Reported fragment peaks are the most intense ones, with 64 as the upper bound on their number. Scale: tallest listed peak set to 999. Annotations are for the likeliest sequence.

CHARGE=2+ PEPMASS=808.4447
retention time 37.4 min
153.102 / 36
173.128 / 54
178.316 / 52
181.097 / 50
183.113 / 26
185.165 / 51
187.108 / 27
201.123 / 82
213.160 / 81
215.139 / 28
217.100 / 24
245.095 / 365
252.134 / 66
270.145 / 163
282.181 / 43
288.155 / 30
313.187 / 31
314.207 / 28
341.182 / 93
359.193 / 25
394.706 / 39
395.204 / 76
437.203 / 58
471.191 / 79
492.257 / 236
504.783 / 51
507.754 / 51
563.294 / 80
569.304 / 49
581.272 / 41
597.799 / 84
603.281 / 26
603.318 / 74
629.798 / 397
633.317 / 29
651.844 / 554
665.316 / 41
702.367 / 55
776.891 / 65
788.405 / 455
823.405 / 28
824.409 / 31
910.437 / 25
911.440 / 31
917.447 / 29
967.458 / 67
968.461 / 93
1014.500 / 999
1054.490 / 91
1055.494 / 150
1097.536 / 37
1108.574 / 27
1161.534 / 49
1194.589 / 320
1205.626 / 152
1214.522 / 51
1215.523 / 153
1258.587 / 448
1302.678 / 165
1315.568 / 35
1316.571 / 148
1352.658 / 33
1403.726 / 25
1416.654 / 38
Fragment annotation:
* 1108.574 = y10
* 1205.626 = y11 +P
* 603.318 = y11++
* 1302.678 = y12 +P
* 651.844 = y12++
* 1403.726 = y13 +T
* 702.367 = y13++
* 213.160 = b2 +VL
* 314.207 = b3 +T
* 185.165 = a2
Interpretation: VLTPPGTSARNVKEF
Est. probability: 0.90
Elemental formula: C72H118N20O22
Calculated monoisotopic mass: 1614.8730 Da
Bonds covered: 4 of 14
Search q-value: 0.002
Protein: IgGFc-binding protein (FCGBP, Q9Y6R7)
Residues: 145-159
Protein's organism: Homo sapiens
Order taken from the database: V1-L2, G6-F15
Another precursor seems to contribute: VTSAPM[Oxidation]PEPQAPGRY [z=2] - b2 201.123, b3 288.155, b4 359.193, y3 395.204, y4 492.257, y5 563.294, b6 603.281, y7 788.405, y8 917.447, y9 1014.500, b10 1054.490, y10 1161.534, y11 1258.587, y13 1416.654

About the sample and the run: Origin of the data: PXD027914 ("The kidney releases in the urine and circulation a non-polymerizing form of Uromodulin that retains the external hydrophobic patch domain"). Sample: Homo sapiens. Recorded for this sample: method: Orbitrap Fusion Lumos, chymotrypsin digest, EThcD. Protease for the digest: chymotrypsin. The data were collected using HCD fragmentation.